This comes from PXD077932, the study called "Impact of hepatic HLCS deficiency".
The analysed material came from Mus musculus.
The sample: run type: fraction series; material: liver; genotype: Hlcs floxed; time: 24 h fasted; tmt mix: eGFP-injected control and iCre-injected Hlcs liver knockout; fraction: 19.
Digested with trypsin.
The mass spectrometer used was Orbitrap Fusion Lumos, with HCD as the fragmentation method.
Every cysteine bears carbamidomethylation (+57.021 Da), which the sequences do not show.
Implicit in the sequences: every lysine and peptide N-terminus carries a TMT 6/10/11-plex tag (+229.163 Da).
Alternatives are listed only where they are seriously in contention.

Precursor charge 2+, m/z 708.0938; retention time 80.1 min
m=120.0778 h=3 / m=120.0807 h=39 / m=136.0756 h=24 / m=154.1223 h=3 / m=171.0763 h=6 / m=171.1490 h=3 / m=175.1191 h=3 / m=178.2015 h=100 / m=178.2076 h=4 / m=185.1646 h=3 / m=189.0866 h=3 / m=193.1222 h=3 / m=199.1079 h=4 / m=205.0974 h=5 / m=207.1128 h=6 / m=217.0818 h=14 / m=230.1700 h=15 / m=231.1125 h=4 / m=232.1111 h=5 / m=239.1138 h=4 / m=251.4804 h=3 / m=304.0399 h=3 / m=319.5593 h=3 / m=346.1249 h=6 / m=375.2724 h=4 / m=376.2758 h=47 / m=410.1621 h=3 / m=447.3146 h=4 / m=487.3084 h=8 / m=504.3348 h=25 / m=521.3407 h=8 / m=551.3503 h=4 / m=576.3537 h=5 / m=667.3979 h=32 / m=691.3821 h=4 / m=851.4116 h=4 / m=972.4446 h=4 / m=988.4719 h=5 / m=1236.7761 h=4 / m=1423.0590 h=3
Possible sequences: not identified
Neutral mass: 1414.173 Da